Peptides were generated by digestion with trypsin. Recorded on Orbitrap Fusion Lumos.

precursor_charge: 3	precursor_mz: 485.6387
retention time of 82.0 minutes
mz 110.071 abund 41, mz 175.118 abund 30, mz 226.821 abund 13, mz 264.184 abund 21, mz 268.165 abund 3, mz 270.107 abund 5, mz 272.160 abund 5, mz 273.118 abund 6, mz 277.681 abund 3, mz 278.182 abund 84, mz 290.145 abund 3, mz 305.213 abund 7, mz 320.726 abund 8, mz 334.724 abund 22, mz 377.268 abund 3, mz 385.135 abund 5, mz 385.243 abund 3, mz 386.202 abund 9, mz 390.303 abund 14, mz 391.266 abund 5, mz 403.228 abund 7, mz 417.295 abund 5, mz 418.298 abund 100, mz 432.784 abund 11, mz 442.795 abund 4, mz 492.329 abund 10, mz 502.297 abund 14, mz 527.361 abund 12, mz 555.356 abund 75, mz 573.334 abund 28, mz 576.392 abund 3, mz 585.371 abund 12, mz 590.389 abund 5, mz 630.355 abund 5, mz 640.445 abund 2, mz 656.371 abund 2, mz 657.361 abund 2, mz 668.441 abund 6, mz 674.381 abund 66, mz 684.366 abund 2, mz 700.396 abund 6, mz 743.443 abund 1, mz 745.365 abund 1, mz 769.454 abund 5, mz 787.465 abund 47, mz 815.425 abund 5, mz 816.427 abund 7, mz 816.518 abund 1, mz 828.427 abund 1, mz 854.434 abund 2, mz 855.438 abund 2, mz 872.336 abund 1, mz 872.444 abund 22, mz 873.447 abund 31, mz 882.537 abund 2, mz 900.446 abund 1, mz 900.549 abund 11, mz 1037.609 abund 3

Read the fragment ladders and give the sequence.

The precursor appears at m/z 485.6387 with charge 3+; its neutral mass is 1453.894 Da.

Start at 19.018 (water plus a proton) and follow the y series from the C-terminus:
y1 175.118: +156.100 = R
y2 290.145: +115.027 = D
y3 403.228: +113.083 = L/I
y4 502.297: +99.069 = V
y5 573.334: +71.037 = A
y6 674.381: +101.047 = T
y7 787.465: +113.084 = L/I
y8 900.549: +113.084 = L/I
y9 1037.609: +137.060 = H
Whole peptide (MH+) minus the last y ion: 417.29 = L/I with the terminal +304.21

From the N-terminus, the b series, with one proton (1.007) as its origin:
b1 418.298: +417.291 = L/I with the terminal +304.21
b2 555.356: +137.058 = H
b3 668.441: +113.085 = L/I

So the match is [TMTpro]-LHLLTAVLDR, and its mass works out to 1453.894 Da. The mass differences alone cannot distinguish L from I.

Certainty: 99%
Peak identities: 418.298 (b1) | 278.182 (b2(2+)) | 555.356 (b2) | 674.381 (y6) | 787.465 (y7) | 110.071 (Imm-H) | 175.118 (y1) | 573.334 (y5) | 334.724 (b3(2+)) | 390.303 (a1) | 502.297 (y4) | 527.361 (a2) | 900.549 (y8) | 432.784 (b5-18(2+)) | 386.202 (y3-17) | 403.228 (y3) | 305.213 (cleaved tag) | 668.441 (b3) | 273.118 (y2-17) | 272.160 (internal TAV) | 769.454 (y7-18) | 391.266 (b4(2+)) | 290.145 (y2) | 385.243 (internal LTAV) | 1037.609 (y9) | 656.371 (y6-18) | 882.537 (y8-18) | 640.445 (a3) | 657.361 (y6-17)